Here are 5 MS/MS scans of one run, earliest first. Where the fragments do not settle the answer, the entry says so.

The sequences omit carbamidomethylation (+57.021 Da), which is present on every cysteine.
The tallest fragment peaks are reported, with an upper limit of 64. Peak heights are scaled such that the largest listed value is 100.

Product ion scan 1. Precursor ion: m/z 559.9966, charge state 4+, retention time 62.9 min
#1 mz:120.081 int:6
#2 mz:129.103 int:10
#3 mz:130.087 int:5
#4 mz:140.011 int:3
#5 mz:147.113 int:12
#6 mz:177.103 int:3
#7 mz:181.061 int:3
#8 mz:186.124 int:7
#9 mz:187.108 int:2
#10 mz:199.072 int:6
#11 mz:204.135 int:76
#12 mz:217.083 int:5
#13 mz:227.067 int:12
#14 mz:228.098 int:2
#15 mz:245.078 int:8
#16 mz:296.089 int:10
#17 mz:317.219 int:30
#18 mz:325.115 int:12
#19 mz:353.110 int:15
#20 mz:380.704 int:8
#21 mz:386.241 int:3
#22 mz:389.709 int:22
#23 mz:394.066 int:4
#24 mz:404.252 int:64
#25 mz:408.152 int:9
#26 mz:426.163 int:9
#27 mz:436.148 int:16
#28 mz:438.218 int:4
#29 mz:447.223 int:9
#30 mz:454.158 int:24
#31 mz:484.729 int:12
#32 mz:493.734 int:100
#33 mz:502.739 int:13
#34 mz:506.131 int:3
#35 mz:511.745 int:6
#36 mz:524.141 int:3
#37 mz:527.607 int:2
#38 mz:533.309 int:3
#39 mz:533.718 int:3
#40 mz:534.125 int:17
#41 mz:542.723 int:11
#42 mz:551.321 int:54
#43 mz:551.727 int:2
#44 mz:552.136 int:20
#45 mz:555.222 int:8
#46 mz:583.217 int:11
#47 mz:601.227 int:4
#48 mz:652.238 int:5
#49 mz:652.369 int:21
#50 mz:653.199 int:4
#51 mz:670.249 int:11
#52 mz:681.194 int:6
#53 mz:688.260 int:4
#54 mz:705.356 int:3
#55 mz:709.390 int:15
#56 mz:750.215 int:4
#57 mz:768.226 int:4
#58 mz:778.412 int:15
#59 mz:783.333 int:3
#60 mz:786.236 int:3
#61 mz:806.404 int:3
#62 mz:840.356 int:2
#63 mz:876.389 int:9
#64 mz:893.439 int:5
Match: GFKS[+79.9663]PPCEDFSVTGESEKR (long shot, 35%); GFKSPPCEDFS[+79.9663]VTGESEKR (long shot, 20%)
These differ only in where the modification sits.
Annotation, assuming the first:
#1 mz:120.081 int:6 = Imm-F
#2 mz:129.103 int:10 = unknown
#3 mz:130.087 int:5 = unknown
#4 mz:140.011 int:3 = unknown
#5 mz:147.113 int:12 = unknown
#6 mz:177.103 int:3 = a2
#7 mz:181.061 int:3 = unknown
#8 mz:186.124 int:7 = unknown
#9 mz:187.108 int:2 = unknown
#10 mz:199.072 int:6 = unknown
#11 mz:204.135 int:76 = unknown
#12 mz:217.083 int:5 = unknown
#13 mz:227.067 int:12 = unknown
#14 mz:228.098 int:2 = unknown
#15 mz:245.078 int:8 = unknown
#16 mz:296.089 int:10 = unknown
#17 mz:317.219 int:30 = unknown
#18 mz:325.115 int:12 = unknown
#19 mz:353.110 int:15 = unknown
#20 mz:380.704 int:8 = unknown
#21 mz:386.241 int:3 = unknown
#22 mz:389.709 int:22 = unknown
#23 mz:394.066 int:4 = unknown
#24 mz:404.252 int:64 = unknown
#25 mz:408.152 int:9 = unknown
#26 mz:426.163 int:9 = unknown
#27 mz:436.148 int:16 = unknown
#28 mz:438.218 int:4 = unknown
#29 mz:447.223 int:9 = unknown
#30 mz:454.158 int:24 = unknown
#31 mz:484.729 int:12 = unknown
#32 mz:493.734 int:100 = unknown
#33 mz:502.739 int:13 = unknown
#34 mz:506.131 int:3 = unknown
#35 mz:511.745 int:6 = unknown
#36 mz:524.141 int:3 = unknown
#37 mz:527.607 int:2 = unknown
#38 mz:533.309 int:3 = unknown
#39 mz:533.718 int:3 = unknown
#40 mz:534.125 int:17 = unknown
#41 mz:542.723 int:11 = unknown
#42 mz:551.321 int:54 = unknown
#43 mz:551.727 int:2 = unknown
#44 mz:552.136 int:20 = unknown
#45 mz:555.222 int:8 = unknown
#46 mz:583.217 int:11 = unknown
#47 mz:601.227 int:4 = unknown
#48 mz:652.238 int:5 = unknown
#49 mz:652.369 int:21 = unknown
#50 mz:653.199 int:4 = unknown
#51 mz:670.249 int:11 = unknown
#52 mz:681.194 int:6 = unknown
#53 mz:688.260 int:4 = unknown
#54 mz:705.356 int:3 = y6
#55 mz:709.390 int:15 = unknown
#56 mz:750.215 int:4 = unknown
#57 mz:768.226 int:4 = unknown
#58 mz:778.412 int:15 = unknown
#59 mz:783.333 int:3 = unknown
#60 mz:786.236 int:3 = unknown
#61 mz:806.404 int:3 = y7
#62 mz:840.356 int:2 = unknown
#63 mz:876.389 int:9 = unknown
#64 mz:893.439 int:5 = unknown

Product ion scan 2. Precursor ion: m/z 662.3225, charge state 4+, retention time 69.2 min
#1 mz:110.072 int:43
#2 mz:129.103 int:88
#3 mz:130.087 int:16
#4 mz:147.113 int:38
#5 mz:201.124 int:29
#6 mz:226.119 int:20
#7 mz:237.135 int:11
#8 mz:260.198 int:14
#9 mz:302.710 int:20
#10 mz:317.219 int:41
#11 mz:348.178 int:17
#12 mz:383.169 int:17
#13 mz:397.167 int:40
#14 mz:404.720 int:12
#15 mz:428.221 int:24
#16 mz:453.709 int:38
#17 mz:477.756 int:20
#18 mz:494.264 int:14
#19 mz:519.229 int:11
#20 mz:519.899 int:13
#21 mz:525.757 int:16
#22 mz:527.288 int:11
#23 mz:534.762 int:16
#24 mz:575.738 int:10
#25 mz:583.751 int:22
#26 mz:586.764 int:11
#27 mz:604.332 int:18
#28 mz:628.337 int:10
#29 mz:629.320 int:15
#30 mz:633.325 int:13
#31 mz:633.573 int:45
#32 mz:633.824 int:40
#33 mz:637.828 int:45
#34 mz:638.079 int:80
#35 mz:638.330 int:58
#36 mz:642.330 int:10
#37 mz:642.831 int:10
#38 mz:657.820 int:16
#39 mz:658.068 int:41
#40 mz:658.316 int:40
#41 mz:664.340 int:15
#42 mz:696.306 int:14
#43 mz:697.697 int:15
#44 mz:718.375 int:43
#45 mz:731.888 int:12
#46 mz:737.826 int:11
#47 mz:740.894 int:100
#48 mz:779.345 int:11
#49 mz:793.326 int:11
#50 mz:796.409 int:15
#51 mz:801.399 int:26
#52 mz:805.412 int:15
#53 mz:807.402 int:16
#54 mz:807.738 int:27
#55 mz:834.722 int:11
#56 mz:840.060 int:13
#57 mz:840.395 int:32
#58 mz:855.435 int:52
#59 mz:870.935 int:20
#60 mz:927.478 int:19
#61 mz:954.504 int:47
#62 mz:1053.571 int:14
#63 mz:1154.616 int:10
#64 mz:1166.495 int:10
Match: KSSSS[+79.9663]VHLMEPQTTVVHNATDGIK (long shot, 25%); KSSS[+79.9663]SVHLMEPQTTVVHNATDGIK (long shot, 25%); KS[+79.9663]SSSVHLMEPQTTVVHNATDGIK (long shot, 25%); KSS[+79.9663]SSVHLMEPQTTVVHNATDGIK (long shot, 20%)
These differ only in where the modification sits.
Source protein: Isoform 5 of Calcium/calmodulin-dependent protein kinase type II subunit gamma (CAMK2G, Q13555-5)
Annotation, assuming the first:
#1 mz:110.072 int:43 = Imm-H
#2 mz:129.103 int:88 = y1-18
#3 mz:130.087 int:16 = y1-17
#4 mz:147.113 int:38 = y1
#5 mz:201.124 int:29 = TV internal
#6 mz:226.119 int:20 = PQ internal
#7 mz:237.135 int:11 = VH internal
#8 mz:260.198 int:14 = y2
#9 mz:302.710 int:20 = unknown
#10 mz:317.219 int:41 = y3
#11 mz:348.178 int:17 = b7-98(2+)
#12 mz:383.169 int:17 = unknown
#13 mz:397.167 int:40 = b7(2+)
#14 mz:404.720 int:12 = b8-98(2+)
#15 mz:428.221 int:24 = y8(2+)
#16 mz:453.709 int:38 = b8(2+)
#17 mz:477.756 int:20 = y9(2+)
#18 mz:494.264 int:14 = y14(3+)
#19 mz:519.229 int:11 = b9(2+)
#20 mz:519.899 int:13 = unknown
#21 mz:525.757 int:16 = unknown
#22 mz:527.288 int:11 = y10(2+)
#23 mz:534.762 int:16 = b10-98(2+)
#24 mz:575.738 int:10 = unknown
#25 mz:583.751 int:22 = b10(2+)
#26 mz:586.764 int:11 = unknown
#27 mz:604.332 int:18 = y6
#28 mz:628.337 int:10 = y12(2+)
#29 mz:629.320 int:15 = unknown
#30 mz:633.325 int:13 = unknown
#31 mz:633.573 int:45 = unknown
#32 mz:633.824 int:40 = unknown
#33 mz:637.828 int:45 = p-98(4+)
#34 mz:638.079 int:80 = p-98(4+)+i
#35 mz:638.330 int:58 = p-98(4+)+2i
#36 mz:642.330 int:10 = unknown
#37 mz:642.831 int:10 = unknown
#38 mz:657.820 int:16 = p-18(4+)
#39 mz:658.068 int:41 = p-17(4+)
#40 mz:658.316 int:40 = p-17(4+)+i
#41 mz:664.340 int:15 = y18(3+)
#42 mz:696.306 int:14 = b12(2+)
#43 mz:697.697 int:15 = unknown
#44 mz:718.375 int:43 = y7
#45 mz:731.888 int:12 = y14-18(2+)
#46 mz:737.826 int:11 = b13-18(2+)
#47 mz:740.894 int:100 = y14(2+)
#48 mz:779.345 int:11 = unknown
#49 mz:793.326 int:11 = b7
#50 mz:796.409 int:15 = y15-18(2+)
#51 mz:801.399 int:26 = unknown
#52 mz:805.412 int:15 = y15(2+)
#53 mz:807.402 int:16 = unknown
#54 mz:807.738 int:27 = unknown
#55 mz:834.722 int:11 = unknown
#56 mz:840.060 int:13 = y23(3+)
#57 mz:840.395 int:32 = y23(3+)+i
#58 mz:855.435 int:52 = y8
#59 mz:870.935 int:20 = y16(2+)
#60 mz:927.478 int:19 = y17(2+)
#61 mz:954.504 int:47 = y9
#62 mz:1053.571 int:14 = y10
#63 mz:1154.616 int:10 = y11
#64 mz:1166.495 int:10 = b10

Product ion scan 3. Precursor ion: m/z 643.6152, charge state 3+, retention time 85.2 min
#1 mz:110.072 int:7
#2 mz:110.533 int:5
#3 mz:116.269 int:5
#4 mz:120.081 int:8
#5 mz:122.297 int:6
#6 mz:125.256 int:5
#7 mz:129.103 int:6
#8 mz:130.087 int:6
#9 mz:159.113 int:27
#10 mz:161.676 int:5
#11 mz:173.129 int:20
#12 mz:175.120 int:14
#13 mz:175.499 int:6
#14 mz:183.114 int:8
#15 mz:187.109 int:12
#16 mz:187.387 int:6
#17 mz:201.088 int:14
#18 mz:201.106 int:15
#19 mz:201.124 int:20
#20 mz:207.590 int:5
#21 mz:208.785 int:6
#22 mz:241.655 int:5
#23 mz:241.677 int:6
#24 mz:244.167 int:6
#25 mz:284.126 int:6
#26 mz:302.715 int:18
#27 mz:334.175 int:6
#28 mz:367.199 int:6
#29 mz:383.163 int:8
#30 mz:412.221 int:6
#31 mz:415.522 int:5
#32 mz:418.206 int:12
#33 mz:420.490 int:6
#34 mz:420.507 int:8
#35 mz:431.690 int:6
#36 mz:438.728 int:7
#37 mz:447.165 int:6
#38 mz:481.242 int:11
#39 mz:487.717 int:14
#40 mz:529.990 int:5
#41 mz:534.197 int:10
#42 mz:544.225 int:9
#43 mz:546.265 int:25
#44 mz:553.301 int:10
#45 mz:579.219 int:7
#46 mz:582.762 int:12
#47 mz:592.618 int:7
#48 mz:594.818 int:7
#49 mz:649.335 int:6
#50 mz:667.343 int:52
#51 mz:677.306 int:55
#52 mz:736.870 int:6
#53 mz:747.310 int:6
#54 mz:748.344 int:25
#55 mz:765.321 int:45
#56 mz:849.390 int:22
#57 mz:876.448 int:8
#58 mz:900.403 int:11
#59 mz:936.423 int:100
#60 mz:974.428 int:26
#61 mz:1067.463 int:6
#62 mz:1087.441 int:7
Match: SVS[+79.9663]PTVNPMSTAMQNER (very likely, 85%); SVSPT[+79.9663]VNPMSTAMQNER (long shot, 10%)
These differ only in where the modification sits.
Precursor mass error: +3.6 ppm | Source protein: Bone morphogenetic protein receptor type-2 (BMPR2, Q13873)
Annotation, assuming the first:
#1 mz:110.072 int:7 = unknown
#2 mz:110.533 int:5 = unknown
#3 mz:116.269 int:5 = unknown
#4 mz:120.081 int:8 = unknown
#5 mz:122.297 int:6 = unknown
#6 mz:125.256 int:5 = unknown
#7 mz:129.103 int:6 = unknown
#8 mz:130.087 int:6 = unknown
#9 mz:159.113 int:27 = a2
#10 mz:161.676 int:5 = unknown
#11 mz:173.129 int:20 = TV-28 internal
#12 mz:175.120 int:14 = y1
#13 mz:175.499 int:6 = unknown
#14 mz:183.114 int:8 = TV-18 internal
#15 mz:187.109 int:12 = b2
#16 mz:187.387 int:6 = unknown
#17 mz:201.088 int:14 = unknown
#18 mz:201.106 int:15 = unknown
#19 mz:201.124 int:20 = TV internal
#20 mz:207.590 int:5 = unknown
#21 mz:208.785 int:6 = unknown
#22 mz:241.655 int:5 = unknown
#23 mz:241.677 int:6 = unknown
#24 mz:244.167 int:6 = unknown
#25 mz:284.126 int:6 = unknown
#26 mz:302.715 int:18 = unknown
#27 mz:334.175 int:6 = unknown
#28 mz:367.199 int:6 = unknown
#29 mz:383.163 int:8 = unknown
#30 mz:412.221 int:6 = PTVN internal
#31 mz:415.522 int:5 = unknown
#32 mz:418.206 int:12 = y3
#33 mz:420.490 int:6 = unknown
#34 mz:420.507 int:8 = unknown
#35 mz:431.690 int:6 = unknown
#36 mz:438.728 int:7 = unknown
#37 mz:447.165 int:6 = unknown
#38 mz:481.242 int:11 = unknown
#39 mz:487.717 int:14 = unknown
#40 mz:529.990 int:5 = unknown
#41 mz:534.197 int:10 = b5-18
#42 mz:544.225 int:9 = unknown
#43 mz:546.265 int:25 = y4
#44 mz:553.301 int:10 = b6-98
#45 mz:579.219 int:7 = unknown
#46 mz:582.762 int:12 = y10(2+)
#47 mz:592.618 int:7 = unknown
#48 mz:594.818 int:7 = unknown
#49 mz:649.335 int:6 = unknown
#50 mz:667.343 int:52 = b7-98
#51 mz:677.306 int:55 = y5
#52 mz:736.870 int:6 = unknown
#53 mz:747.310 int:6 = b7-18
#54 mz:748.344 int:25 = y6
#55 mz:765.321 int:45 = b7
#56 mz:849.390 int:22 = y7
#57 mz:876.448 int:8 = unknown
#58 mz:900.403 int:11 = unknown
#59 mz:936.423 int:100 = y8
#60 mz:974.428 int:26 = unknown
#61 mz:1067.463 int:6 = y9
#62 mz:1087.441 int:7 = unknown

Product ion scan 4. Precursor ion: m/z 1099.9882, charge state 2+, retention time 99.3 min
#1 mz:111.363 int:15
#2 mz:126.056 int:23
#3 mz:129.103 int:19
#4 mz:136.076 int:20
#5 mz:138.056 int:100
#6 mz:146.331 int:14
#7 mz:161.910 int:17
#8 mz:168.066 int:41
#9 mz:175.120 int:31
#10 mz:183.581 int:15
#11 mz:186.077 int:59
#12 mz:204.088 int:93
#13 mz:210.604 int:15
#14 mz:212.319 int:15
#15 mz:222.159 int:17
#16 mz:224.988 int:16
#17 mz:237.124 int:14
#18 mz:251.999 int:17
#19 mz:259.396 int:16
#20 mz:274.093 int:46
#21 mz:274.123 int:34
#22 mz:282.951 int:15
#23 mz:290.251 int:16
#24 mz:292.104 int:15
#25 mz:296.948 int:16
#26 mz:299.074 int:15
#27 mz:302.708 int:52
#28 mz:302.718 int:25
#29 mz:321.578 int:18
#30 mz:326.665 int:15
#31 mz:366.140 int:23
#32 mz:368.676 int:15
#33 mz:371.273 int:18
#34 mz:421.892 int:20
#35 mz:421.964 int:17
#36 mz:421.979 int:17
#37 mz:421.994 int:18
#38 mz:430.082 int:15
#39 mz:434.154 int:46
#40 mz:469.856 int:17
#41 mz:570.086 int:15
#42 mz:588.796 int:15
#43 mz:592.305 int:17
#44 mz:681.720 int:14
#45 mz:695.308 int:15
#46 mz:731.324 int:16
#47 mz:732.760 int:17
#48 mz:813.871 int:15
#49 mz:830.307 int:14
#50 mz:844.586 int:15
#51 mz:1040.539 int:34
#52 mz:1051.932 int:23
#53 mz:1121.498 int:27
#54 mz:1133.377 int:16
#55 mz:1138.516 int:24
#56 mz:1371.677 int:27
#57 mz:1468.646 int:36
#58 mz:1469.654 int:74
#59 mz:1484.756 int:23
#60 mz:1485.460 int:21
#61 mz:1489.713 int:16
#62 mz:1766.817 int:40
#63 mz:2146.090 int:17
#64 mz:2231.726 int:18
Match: CICPSLPYSPVSSPQSS[+79.9663]PR (long shot, 35%); CICPSLPYSPVSS[+79.9663]PQSSPR (long shot, 35%); CICPSLPYSPVSSPQS[+79.9663]SPR (long shot, 10%); CICPSLPYSPVS[+79.9663]SPQSSPR (long shot, 5%)
These differ only in where the modification sits.
Source protein: Calcium/calmodulin-dependent protein kinase kinase 2 (CAMKK2, Q96RR4)
Annotation, assuming the first:
#1 mz:111.363 int:15 = unknown
#2 mz:126.056 int:23 = unknown
#3 mz:129.103 int:19 = unknown
#4 mz:136.076 int:20 = Imm-Y
#5 mz:138.056 int:100 = unknown
#6 mz:146.331 int:14 = unknown
#7 mz:161.910 int:17 = unknown
#8 mz:168.066 int:41 = unknown
#9 mz:175.120 int:31 = y1
#10 mz:183.581 int:15 = unknown
#11 mz:186.077 int:59 = unknown
#12 mz:204.088 int:93 = unknown
#13 mz:210.604 int:15 = unknown
#14 mz:212.319 int:15 = unknown
#15 mz:222.159 int:17 = unknown
#16 mz:224.988 int:16 = unknown
#17 mz:237.124 int:14 = unknown
#18 mz:251.999 int:17 = unknown
#19 mz:259.396 int:16 = unknown
#20 mz:274.093 int:46 = unknown
#21 mz:274.123 int:34 = b2
#22 mz:282.951 int:15 = unknown
#23 mz:290.251 int:16 = unknown
#24 mz:292.104 int:15 = unknown
#25 mz:296.948 int:16 = unknown
#26 mz:299.074 int:15 = unknown
#27 mz:302.708 int:52 = unknown
#28 mz:302.718 int:25 = unknown
#29 mz:321.578 int:18 = unknown
#30 mz:326.665 int:15 = unknown
#31 mz:366.140 int:23 = unknown
#32 mz:368.676 int:15 = unknown
#33 mz:371.273 int:18 = unknown
#34 mz:421.892 int:20 = unknown
#35 mz:421.964 int:17 = unknown
#36 mz:421.979 int:17 = unknown
#37 mz:421.994 int:18 = unknown
#38 mz:430.082 int:15 = unknown
#39 mz:434.154 int:46 = b3
#40 mz:469.856 int:17 = unknown
#41 mz:570.086 int:15 = unknown
#42 mz:588.796 int:15 = unknown
#43 mz:592.305 int:17 = unknown
#44 mz:681.720 int:14 = unknown
#45 mz:695.308 int:15 = unknown
#46 mz:731.324 int:16 = b6
#47 mz:732.760 int:17 = unknown
#48 mz:813.871 int:15 = unknown
#49 mz:830.307 int:14 = unknown
#50 mz:844.586 int:15 = unknown
#51 mz:1040.539 int:34 = unknown
#52 mz:1051.932 int:23 = unknown
#53 mz:1121.498 int:27 = y10
#54 mz:1133.377 int:16 = unknown
#55 mz:1138.516 int:24 = unknown
#56 mz:1371.677 int:27 = unknown
#57 mz:1468.646 int:36 = y13
#58 mz:1469.654 int:74 = unknown
#59 mz:1484.756 int:23 = unknown
#60 mz:1485.460 int:21 = unknown
#61 mz:1489.713 int:16 = unknown
#62 mz:1766.817 int:40 = unknown
#63 mz:2146.090 int:17 = unknown
#64 mz:2231.726 int:18 = unknown

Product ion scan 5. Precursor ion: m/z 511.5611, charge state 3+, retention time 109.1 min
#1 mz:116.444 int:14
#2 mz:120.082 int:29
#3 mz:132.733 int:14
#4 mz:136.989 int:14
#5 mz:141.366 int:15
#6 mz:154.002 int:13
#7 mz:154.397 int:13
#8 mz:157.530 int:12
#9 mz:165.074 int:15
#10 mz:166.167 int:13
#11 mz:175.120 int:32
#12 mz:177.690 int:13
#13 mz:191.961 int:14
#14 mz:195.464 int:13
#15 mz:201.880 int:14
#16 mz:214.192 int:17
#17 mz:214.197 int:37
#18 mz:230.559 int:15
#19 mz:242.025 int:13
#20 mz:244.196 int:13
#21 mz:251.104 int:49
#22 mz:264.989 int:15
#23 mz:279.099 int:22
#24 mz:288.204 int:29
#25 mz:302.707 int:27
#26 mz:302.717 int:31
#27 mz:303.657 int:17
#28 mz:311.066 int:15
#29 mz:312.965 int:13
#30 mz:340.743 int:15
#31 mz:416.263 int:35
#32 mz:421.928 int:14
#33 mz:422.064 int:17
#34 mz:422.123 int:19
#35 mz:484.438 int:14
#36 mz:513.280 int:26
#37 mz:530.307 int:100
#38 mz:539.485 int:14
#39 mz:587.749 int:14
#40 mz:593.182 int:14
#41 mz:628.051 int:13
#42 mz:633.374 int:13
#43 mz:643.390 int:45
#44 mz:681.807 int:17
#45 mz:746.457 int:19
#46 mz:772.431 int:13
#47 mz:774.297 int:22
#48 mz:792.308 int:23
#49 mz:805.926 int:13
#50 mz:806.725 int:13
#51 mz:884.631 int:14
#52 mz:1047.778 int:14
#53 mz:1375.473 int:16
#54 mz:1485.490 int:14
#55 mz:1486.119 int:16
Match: DYLS[+79.9663]DSELNQLR (likely, 80%); DYLSDS[+79.9663]ELNQLR (long shot, 20%)
These differ only in where the modification sits.
Source protein: Protein bassoon (BSN, Q9UPA5)
Annotation, assuming the first:
#1 mz:116.444 int:14 = unknown
#2 mz:120.082 int:29 = unknown
#3 mz:132.733 int:14 = unknown
#4 mz:136.989 int:14 = unknown
#5 mz:141.366 int:15 = unknown
#6 mz:154.002 int:13 = unknown
#7 mz:154.397 int:13 = unknown
#8 mz:157.530 int:12 = unknown
#9 mz:165.074 int:15 = unknown
#10 mz:166.167 int:13 = unknown
#11 mz:175.120 int:32 = y1
#12 mz:177.690 int:13 = unknown
#13 mz:191.961 int:14 = unknown
#14 mz:195.464 int:13 = unknown
#15 mz:201.880 int:14 = unknown
#16 mz:214.192 int:17 = unknown
#17 mz:214.197 int:37 = unknown
#18 mz:230.559 int:15 = unknown
#19 mz:242.025 int:13 = unknown
#20 mz:244.196 int:13 = unknown
#21 mz:251.104 int:49 = a2
#22 mz:264.989 int:15 = unknown
#23 mz:279.099 int:22 = b2
#24 mz:288.204 int:29 = y2
#25 mz:302.707 int:27 = unknown
#26 mz:302.717 int:31 = unknown
#27 mz:303.657 int:17 = unknown
#28 mz:311.066 int:15 = unknown
#29 mz:312.965 int:13 = unknown
#30 mz:340.743 int:15 = unknown
#31 mz:416.263 int:35 = y3
#32 mz:421.928 int:14 = unknown
#33 mz:422.064 int:17 = unknown
#34 mz:422.123 int:19 = unknown
#35 mz:484.438 int:14 = unknown
#36 mz:513.280 int:26 = y4-17
#37 mz:530.307 int:100 = y4
#38 mz:539.485 int:14 = unknown
#39 mz:587.749 int:14 = unknown
#40 mz:593.182 int:14 = unknown
#41 mz:628.051 int:13 = unknown
#42 mz:633.374 int:13 = unknown
#43 mz:643.390 int:45 = y5
#44 mz:681.807 int:17 = unknown
#45 mz:746.457 int:19 = unknown
#46 mz:772.431 int:13 = y6
#47 mz:774.297 int:22 = unknown
#48 mz:792.308 int:23 = b7-98
#49 mz:805.926 int:13 = unknown
#50 mz:806.725 int:13 = unknown
#51 mz:884.631 int:14 = unknown
#52 mz:1047.778 int:14 = unknown
#53 mz:1375.473 int:16 = unknown
#54 mz:1485.490 int:14 = unknown
#55 mz:1486.119 int:16 = unknown

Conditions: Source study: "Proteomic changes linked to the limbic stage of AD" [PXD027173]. Sample source (organism): Homo sapiens. Experimental condition: material: brain tissue, perirhinal cortex; clinical group: Alzheimer's disease (Braak stage III-IV); extract: Fe(III)-IMAC phosphopeptide enrichment. The peptides result from digestion with trypsin. Run on Q Exactive HF, fragmented with HCD.